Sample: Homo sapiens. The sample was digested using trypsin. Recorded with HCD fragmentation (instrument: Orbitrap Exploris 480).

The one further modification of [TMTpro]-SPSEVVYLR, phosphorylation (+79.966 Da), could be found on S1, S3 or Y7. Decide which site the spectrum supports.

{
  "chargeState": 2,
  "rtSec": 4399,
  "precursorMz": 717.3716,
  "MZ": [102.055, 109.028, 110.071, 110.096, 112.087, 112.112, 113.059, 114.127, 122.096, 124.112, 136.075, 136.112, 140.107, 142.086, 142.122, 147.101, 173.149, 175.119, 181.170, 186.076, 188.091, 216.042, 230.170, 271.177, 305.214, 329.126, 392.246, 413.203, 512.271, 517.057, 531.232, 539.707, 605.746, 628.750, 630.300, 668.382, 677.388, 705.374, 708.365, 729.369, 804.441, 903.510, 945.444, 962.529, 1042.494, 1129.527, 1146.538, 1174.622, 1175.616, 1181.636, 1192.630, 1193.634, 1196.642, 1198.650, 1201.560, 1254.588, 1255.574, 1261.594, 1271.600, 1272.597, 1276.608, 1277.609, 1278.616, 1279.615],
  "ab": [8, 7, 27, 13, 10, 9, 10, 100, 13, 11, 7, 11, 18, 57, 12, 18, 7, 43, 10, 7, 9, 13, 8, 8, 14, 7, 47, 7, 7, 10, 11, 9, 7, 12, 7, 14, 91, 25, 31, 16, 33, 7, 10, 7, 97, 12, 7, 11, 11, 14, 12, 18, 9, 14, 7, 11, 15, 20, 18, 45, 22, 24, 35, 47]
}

The answer is Y7, corresponding to [TMTpro]-SPSEVVY[Phospho]LR. The ions b4 at 705.374, y5 at 729.369 and b5 at 804.441 fit Y7 and not S3. There is a fit between b1 at 392.246, b5 at 804.441 and y8 at 1042.494 and Y7, and none between b1 at 392.246, b5 at 804.441 and y8 at 1042.494 and S1.

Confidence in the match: 99%
Identified fragments: 175.119: y1; 531.232: y3; 630.300: y4; 729.369: y5; 945.444: y7; 1042.494: y8; 392.246: b1; 705.374: b4; 804.441: b5; 903.510: b6; 1146.538: b7; 271.177: y2-NH3; 668.382: precursor-H3PO4++; 708.365: precursor-H2O++; 413.203: internal-PSEV; 512.271: internal-PSEVV; 102.055: immonium E; 112.087: immonium R-NH3; 136.075: immonium Y; 216.042: immonium Y(ph); 305.214: whole tag